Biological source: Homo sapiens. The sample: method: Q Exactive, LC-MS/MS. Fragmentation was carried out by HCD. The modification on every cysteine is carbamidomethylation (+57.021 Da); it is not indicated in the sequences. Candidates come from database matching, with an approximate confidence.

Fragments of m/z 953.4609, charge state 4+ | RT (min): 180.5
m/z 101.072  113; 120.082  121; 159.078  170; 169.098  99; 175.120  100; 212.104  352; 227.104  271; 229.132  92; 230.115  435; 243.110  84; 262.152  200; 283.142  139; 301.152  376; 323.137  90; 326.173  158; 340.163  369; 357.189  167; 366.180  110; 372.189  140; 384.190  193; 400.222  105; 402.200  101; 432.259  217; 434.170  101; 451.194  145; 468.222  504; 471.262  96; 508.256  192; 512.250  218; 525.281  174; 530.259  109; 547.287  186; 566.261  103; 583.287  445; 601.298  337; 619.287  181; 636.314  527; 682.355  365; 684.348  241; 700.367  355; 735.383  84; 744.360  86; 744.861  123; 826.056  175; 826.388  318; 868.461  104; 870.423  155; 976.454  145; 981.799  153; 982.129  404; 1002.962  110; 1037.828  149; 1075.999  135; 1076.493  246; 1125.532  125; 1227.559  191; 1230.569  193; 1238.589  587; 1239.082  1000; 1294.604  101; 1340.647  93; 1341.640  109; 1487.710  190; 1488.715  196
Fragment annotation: y1 +R 175.120, y2 +S 262.152, y4 +AV 432.259, y5 +D 547.287, y6 +H 684.348, y7 +W 870.423, y10 +NNE 1227.559, y11 +I 1340.647, y12 +F 1487.710, y12++ 744.360, y17++ 1075.999, y18++ +V 1125.532, y20++ +PE 1238.589, y20+++ 826.056, y24+++ 981.799, y26+++ +PA 1037.828, b2 +SA 159.078, b3 +A 230.115, b4 +A 301.152, b5 +T 402.200, b6 +Q 530.259, b7 +A 601.298, b8 +V 700.367, b10 +PA 868.461, b3-H2O 212.104, b4-H2O 283.142, b5-H2O 384.190, b6-H2O 512.250, b7-H2O 583.287, b8-H2O 682.355, int PA 169.098, int PE 227.104, int NQ 243.110, int PEV 326.173, int PNQ 340.163, int AATQ 372.189, int TQAV 400.222, int PNQQ 468.222, int PAPNQ 508.256, int PAPNQQ 636.314, immonium Q 101.072, immonium F 120.082, y12++ isotope 744.861, y20+++ isotope 826.388, y24+++ isotope 982.129, y17++ isotope 1076.493, y20++ isotope 1239.082, y11 isotope 1341.640, y12 isotope 1488.715
Ranking:
1) SAAATQAVPAPNQQPEVFCN(deam)QIFINNEWHDAVSR | 50%
2) SAAATQAVPAPNQQPEVFCNQ(deam)IFINNEWHDAVSR | 45%
The peaks do not settle the modification site.
Precursor neutral mass: 3809.814 Da